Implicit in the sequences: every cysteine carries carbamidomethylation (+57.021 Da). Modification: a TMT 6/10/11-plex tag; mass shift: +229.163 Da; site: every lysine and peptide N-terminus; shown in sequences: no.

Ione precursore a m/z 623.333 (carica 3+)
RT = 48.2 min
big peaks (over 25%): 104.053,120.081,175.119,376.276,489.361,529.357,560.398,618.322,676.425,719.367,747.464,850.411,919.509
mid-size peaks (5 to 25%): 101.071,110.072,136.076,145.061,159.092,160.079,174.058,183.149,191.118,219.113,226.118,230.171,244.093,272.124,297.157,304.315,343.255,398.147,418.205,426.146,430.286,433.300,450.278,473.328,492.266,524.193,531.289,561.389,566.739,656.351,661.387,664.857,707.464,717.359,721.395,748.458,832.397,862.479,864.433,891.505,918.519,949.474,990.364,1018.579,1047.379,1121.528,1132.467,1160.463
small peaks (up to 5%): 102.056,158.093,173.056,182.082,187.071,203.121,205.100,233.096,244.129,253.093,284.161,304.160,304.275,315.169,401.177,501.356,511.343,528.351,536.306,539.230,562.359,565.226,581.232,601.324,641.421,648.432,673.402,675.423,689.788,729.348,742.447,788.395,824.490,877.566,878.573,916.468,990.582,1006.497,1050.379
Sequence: LSVFAN(+0.98)GVMTSIQDR
Reliability: 0.99
Modified residues: deamidation on N6
Bonds covered: 13 of 14
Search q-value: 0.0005
Precursor neutral mass: 1866.977 Da
Explained peaks:
101.071: imm. Q
104.053: imm. M
120.081: imm. F
145.061: int N(+0.98)G-CO
158.093: y1-NH3+
173.056: int N(+0.98)G
175.119: y1+
187.071: int AN(+0.98)
191.118: int FA-CO
205.100: int MT-CO
219.113: int FA
230.171: whole tag
233.096: int MT
244.093: int QD
272.124: int N(+0.98)GV
343.255: b1+
401.177: y3-NH3+
418.205: y3+
430.286: b2+
501.356: a3+
511.343: b3-H2O+
529.357: b3+
531.289: y4+
618.322: y5+
648.432: a4+
676.425: b4+
719.367: y6+
747.464: b5+
832.397: y7-H2O+
850.411: y7+
919.509: b7+
949.474: y8+
990.582: a8+
1006.497: y9+
1018.579: b8+
1121.528: y10+

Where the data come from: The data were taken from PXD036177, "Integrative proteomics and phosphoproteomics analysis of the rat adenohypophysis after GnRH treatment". The sample analysed here came from Rattus norvegicus. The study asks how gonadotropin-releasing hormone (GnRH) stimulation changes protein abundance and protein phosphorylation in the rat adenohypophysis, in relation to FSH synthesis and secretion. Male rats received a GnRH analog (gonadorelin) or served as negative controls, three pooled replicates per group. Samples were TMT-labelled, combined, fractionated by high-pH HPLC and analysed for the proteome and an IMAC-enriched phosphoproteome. Digested with trypsin. Fragmentation: HCD; instrument: Q Exactive HF.